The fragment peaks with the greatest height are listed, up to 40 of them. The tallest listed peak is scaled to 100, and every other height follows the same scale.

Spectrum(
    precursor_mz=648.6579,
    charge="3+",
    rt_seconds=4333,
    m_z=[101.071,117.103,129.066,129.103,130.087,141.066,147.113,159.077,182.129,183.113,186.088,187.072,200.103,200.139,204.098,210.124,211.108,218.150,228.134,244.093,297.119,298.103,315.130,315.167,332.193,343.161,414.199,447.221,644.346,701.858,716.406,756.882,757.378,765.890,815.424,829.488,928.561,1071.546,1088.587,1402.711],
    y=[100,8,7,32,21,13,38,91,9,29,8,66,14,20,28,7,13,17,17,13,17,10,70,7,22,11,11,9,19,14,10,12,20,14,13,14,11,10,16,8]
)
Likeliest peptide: DAQVQN(deam)AQC(cam)VLRIDNAK
How sure: 98%
Modified residues: deamidation on N6 and carbamidomethylation on C9
Theoretical neutral mass: 1942.9531 Da
Backbone bonds with an ion: 13 of 16
Source protein: Keratin, type I cytoskeletal 20 (Krt20, Q9D312)
Position in protein: 140-156
Residues whose order the peaks leave open: D1-A2, A7-Q8, R12-I13
Ion assignments: [(101.071, "Imm-Q"), (129.103, "y1-H2O"), (130.087, "y1-NH3"), (147.113, "y1"), (159.077, "a2"), (186.088, "NA internal"), (187.072, "b2"), (200.103, "AQ internal"), (200.139, "y2-H2O"), (218.150, "y2"), (228.134, "QV internal"), (244.093, "QN(deam) internal"), (297.119, "b3-H2O"), (298.103, "b3-NH3"), (315.130, "b3"), (315.167, "y3-NH3"), (332.193, "y3"), (343.161, "VQN(deam) internal"), (414.199, "b4"), (447.221, "y4"), (644.346, "y11(2+)"), (701.858, "y12(2+)"), (716.406, "y6"), (756.882, "y13-H2O(2+)"), (757.378, "y13-NH3(2+)"), (765.890, "y13(2+)"), (815.424, "y14(2+)"), (829.488, "y7"), (928.561, "y8"), (1088.587, "y9"), (1402.711, "y12")]

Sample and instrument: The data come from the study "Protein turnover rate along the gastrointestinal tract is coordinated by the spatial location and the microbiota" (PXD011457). Sample organism: Mus musculus. Recorded for this sample: fraction: SAX fraction pH 11. The sample was digested using trypsin. The spectra were recorded with HCD fragmentation.